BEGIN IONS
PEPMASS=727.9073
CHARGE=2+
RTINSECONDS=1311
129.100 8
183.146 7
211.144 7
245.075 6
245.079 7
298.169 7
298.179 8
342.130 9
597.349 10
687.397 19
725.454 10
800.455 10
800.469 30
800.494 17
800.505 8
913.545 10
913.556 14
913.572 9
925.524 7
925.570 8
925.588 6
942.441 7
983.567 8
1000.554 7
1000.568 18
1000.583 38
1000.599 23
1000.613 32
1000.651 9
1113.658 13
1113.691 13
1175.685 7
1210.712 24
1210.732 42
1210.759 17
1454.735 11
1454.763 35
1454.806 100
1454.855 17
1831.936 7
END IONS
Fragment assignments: 245.075 = b2 | 298.179 = internal PLS | 342.130 = b3 | 597.349 = y11-NH3^2 | 687.397 = y6 | 800.469 = y7 | 913.556 = y8 | 983.567 = y9-NH3 | 1000.583 = y9 | 1113.658 = y10 | 1210.732 = y11 | 1454.806 = precursor
Likeliest peptide: DEPLSILVRNNKG
Confidence: 99%
Calculated mass: 1453.7889 Da
Precursor mass error: +7.7 ppm
Backbone bonds with an ion: 6 of 12
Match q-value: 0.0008
Source protein: Ubiquitin-like protein ISG15 (ISG15, P05161)
Location: 79-91
Organism: Homo sapiens
Precursor neutral mass: 1453.800 Da
Residues whose order the peaks leave open: D1-E2, V8-G13

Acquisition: The biological source of the sample is Homo sapiens. Protease digestion: not performed. Analysis was carried out on TripleTOF 5600.